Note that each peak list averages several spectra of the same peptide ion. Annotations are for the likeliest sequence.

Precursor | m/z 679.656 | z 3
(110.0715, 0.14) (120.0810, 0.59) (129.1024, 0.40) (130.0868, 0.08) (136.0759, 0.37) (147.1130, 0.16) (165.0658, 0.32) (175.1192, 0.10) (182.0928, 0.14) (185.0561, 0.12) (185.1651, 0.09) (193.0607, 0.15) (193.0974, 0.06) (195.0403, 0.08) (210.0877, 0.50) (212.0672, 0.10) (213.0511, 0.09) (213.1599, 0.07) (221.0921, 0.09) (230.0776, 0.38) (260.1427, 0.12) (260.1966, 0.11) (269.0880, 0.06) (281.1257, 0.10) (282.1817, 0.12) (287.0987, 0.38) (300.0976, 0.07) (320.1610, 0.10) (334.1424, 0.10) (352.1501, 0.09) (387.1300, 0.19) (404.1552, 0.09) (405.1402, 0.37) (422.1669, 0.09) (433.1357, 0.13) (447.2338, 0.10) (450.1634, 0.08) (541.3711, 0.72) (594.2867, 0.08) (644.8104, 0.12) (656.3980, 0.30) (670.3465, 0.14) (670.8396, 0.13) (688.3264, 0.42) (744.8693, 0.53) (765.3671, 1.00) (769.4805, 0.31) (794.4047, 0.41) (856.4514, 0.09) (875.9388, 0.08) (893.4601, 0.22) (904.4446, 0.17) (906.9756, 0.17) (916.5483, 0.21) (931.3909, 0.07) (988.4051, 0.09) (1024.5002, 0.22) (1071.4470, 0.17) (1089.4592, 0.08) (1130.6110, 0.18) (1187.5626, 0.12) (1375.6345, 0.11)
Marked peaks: y_1+ +R 175.1192 | y_6+ 765.3671 | y_7+ +K 893.4601 | y_7++ 447.2338 | y_8+ +M 1024.5002 | y_9+ +Y 1187.5626 | y_9++ 594.2867 | y_10++ +T 644.8104 | y_11+ +S 1375.6345 | y_11++ 688.3264 | y_12++ +L 744.8693 | y_13++ +V 794.4047 | y_14++ +Y 875.9388 | y_15++ +G 904.4446 | b_2+ +DN 230.0776 | b_3+ +G 287.0987 | b_4+ +Y 450.1634 | b_2-H2O+ 212.0672 | b_2-NH3+ 213.0511 | b_3-H2O+ 269.0880 | b_4-NH3+ 433.1357 | a_4+ 422.1669 | int(VL-CO) 185.1651 | int(GY-CO) 193.0974 | int(VL) 213.1599 | int(GY) 221.0921 | int(MK) 260.1427 | int(GYV) 320.1610 | int(STY-H2O) 334.1424 | int(STY) 352.1501 | immonium Y 136.0759
Proposed peptide: DNGYVLSTYMKPGYWSR
Certainty: 99%
Elemental formula: C93H133N23O27S
Calculated monoisotopic mass: 2035.9462 Da
Bond coverage: 11 of 16

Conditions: Organism: Escherichia coli. The experiment used HCD for fragmentation.